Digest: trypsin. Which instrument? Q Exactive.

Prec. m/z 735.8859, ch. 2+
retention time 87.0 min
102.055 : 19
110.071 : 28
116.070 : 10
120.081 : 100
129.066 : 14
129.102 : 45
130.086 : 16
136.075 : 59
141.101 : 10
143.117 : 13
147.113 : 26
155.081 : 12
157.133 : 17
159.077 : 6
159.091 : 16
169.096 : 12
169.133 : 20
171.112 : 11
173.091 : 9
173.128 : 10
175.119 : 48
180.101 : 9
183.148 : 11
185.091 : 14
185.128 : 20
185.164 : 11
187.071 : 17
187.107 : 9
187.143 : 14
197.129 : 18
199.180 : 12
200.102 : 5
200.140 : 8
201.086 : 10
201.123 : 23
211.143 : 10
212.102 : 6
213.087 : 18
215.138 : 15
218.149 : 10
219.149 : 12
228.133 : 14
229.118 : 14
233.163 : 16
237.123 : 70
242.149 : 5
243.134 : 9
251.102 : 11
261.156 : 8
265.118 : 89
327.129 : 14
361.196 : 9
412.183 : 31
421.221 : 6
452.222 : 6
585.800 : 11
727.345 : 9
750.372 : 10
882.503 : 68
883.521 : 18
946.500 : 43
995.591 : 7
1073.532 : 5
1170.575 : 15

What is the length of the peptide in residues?
Its length is 12 residues.

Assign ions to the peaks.
- y1 +R, 175.12
- y3 +M[+15.9949]V, 421.22
- y6 +TLD, 750.37
- y8 +PV, 946.50
- b2 +TY, 265.12
- b3 +F, 412.18
- y8-CH4SO, 882.50
- y9-CH4SO, 995.59
- a2, 237.12
- imm. F, 120.08
- imm. Y, 136.08

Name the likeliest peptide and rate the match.
TYFLPVTLDM[+15.9949]VR
Estimated probability: 99%
Could also be: n/a

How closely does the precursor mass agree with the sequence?
Calculated m/z: 735.8867; error: -1.1 ppm.